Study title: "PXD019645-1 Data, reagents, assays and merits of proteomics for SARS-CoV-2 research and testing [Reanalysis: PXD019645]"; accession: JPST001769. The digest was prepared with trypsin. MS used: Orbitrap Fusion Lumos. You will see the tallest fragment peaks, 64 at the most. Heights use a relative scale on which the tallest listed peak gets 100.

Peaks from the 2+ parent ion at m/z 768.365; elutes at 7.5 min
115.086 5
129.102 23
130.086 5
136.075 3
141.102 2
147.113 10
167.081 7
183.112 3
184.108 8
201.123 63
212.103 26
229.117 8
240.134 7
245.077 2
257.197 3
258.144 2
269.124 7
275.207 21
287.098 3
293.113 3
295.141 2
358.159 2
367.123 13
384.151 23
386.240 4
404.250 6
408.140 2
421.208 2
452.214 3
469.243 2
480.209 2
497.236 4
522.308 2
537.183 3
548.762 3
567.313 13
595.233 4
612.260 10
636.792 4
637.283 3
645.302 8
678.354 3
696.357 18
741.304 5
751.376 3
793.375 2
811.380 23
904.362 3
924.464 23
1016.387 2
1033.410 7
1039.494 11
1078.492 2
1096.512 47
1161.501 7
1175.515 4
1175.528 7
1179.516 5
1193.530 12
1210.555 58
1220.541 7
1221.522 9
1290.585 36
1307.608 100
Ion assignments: 147.113 (y1+ +K); 275.207 (y2+ +K); 404.250 (y3+ +E); 567.313 (y4+ +Y); 696.357 (y5+ +E); 811.380 (y6+ +D); 924.464 (y7+ +I); 1039.494 (y8+ +D); 1096.512 (y9+ +G); 548.762 (y9++); 1210.555 (y10+ +N); 1307.608 (y11+ +P); 229.117 (b2+ +DL); 497.236 (b5+ +PNG); 612.260 (b6+ +D); 129.102 (y1-H2O+); 130.086 (y1-NH3+); 257.197 (y2-H2O+); 386.240 (y3-H2O+); 793.375 (y6-H2O+); 1078.492 (y9-H2O+); 1193.530 (y10-NH3+); 1290.585 (y11-NH3+); 645.302 (y11-H2O++); 480.209 (b5-NH3+); 595.233 (b6-NH3+); 201.123 (a2+); 469.243 (a5+); 184.108 (int(PN-CO)); 212.103 (int(PN)); 240.134 (int(EK-H2O)); 245.077 (int(DE)); 258.144 (int(EK)); 269.124 (int(PNG)); 287.098 (int(NGD)); 293.113 (int(EY)); 358.159 (int(IDE)); 384.151 (int(PNGD)); 408.140 (int(DEY)); 421.208 (int(YEK)); 537.183 (int(DEYE)); 136.075 (imm Y)
Candidate: DLPNGDIDEYEKK (high)
Chemical formula: C66H102N16O26 | Calculated monoisotopic mass: 1534.7151 Da | Share of listed intensity explained: 85% | Bond coverage: 11 of 12 | Order taken from the database: D1-L2